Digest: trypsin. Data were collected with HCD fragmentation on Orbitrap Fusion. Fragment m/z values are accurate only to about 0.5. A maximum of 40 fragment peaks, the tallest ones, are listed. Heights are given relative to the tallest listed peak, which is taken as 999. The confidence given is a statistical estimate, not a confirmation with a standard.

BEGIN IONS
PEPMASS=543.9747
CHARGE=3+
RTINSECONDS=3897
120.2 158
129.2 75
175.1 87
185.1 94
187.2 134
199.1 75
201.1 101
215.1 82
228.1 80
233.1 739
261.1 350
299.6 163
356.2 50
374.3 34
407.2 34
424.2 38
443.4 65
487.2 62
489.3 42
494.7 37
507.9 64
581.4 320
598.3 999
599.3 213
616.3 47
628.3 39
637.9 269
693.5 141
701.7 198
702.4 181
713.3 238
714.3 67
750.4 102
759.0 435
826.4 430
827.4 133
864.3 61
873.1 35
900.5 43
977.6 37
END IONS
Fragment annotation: y1 +R (175.1) | y4 +AQL (487.2) | y7(2+) +RIE (443.4) | y9(2+) +FE (581.4) | y10(2+) +L (637.9) | y11(2+) +Q (701.7) | y12(2+) +N (759.0) | b2 +IN (228.1) | b3 +Q (356.2) | b5-H2O or y5-H2O (598.3) | y12-NH3(2+) or y12-H2O(2+) (750.4) | F immonium (120.2)
Top candidate: INQLFERIEAQLR
Assignment confidence: confident, 99%
Mods: none; Calculated mass: 1628.8998 Da; Error: +1.5 ppm; Matched intensity: 43%; Cleavages seen: 7 of 12; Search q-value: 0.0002